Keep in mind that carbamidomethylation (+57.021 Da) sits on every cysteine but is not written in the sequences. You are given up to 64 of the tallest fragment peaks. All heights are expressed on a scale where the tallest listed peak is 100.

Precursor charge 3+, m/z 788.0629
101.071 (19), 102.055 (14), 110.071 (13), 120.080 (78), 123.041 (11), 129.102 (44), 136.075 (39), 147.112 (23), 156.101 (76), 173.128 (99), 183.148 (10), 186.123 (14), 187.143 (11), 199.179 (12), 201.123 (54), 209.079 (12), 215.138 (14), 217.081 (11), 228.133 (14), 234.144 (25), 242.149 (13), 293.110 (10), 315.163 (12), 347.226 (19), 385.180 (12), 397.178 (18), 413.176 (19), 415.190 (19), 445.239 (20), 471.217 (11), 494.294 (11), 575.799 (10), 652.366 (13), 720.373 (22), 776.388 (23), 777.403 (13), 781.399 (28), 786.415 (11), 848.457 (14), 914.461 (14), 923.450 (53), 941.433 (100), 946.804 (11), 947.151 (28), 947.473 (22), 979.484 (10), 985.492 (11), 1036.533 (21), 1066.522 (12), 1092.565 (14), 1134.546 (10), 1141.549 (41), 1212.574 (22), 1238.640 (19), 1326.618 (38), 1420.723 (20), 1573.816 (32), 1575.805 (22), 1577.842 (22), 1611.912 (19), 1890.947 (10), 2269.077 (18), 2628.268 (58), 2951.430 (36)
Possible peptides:
#1 TDGKVFQFLNAK[Lactyl]CESAFLSK - 75%
Interpreted peaks:
101.071 19 Q immonium
102.055 14 E immonium
110.071 13 unassigned
120.080 78 F immonium
123.041 11 unassigned
129.102 44 y1-H2O
136.075 39 unassigned
147.112 23 y1
156.101 76 unassigned
173.128 99 unassigned
183.148 10 unassigned
186.123 14 unassigned
187.143 11 unassigned
199.179 12 unassigned
201.123 54 unassigned
209.079 12 unassigned
215.138 14 unassigned
217.081 11 b2
228.133 14 unassigned
234.144 25 y2
242.149 13 unassigned
293.110 10 unassigned
315.163 12 unassigned
347.226 19 y3
385.180 12 unassigned
397.178 18 unassigned
413.176 19 unassigned
415.190 19 unassigned
445.239 20 unassigned
471.217 11 y8++
494.294 11 y4
575.799 10 b10++
652.366 13 y6
720.373 22 y12++
776.388 23 b7
777.403 13 unassigned
781.399 28 y7
786.415 11 unassigned
848.457 14 unassigned
914.461 14 unassigned
923.450 53 b8
941.433 100 y8
946.804 11 unassigned
947.151 28 unassigned
947.473 22 unassigned
979.484 10 unassigned
985.492 11 unassigned
1036.533 21 b9
1066.522 12 unassigned
1092.565 14 unassigned
1134.546 10 unassigned
1141.549 41 y9
1212.574 22 y10
1238.640 19 unassigned
1326.618 38 y11
1420.723 20 unassigned
1573.816 32 unassigned
1575.805 22 unassigned
1577.842 22 unassigned
1611.912 19 unassigned
1890.947 10 unassigned
2269.077 18 unassigned
2628.268 58 unassigned
2951.430 36 unassigned

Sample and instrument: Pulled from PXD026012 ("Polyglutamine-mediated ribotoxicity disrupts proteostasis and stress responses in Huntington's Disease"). Species listed for the study: Homo sapiens and Mus musculus. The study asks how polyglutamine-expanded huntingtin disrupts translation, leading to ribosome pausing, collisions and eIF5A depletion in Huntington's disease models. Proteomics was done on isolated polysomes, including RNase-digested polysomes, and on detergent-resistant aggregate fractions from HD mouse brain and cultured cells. Proteins were digested with trypsin. These are deconvoluted peaks, so an ion of higher charge, the precursor included, can appear at its 1+ m/z.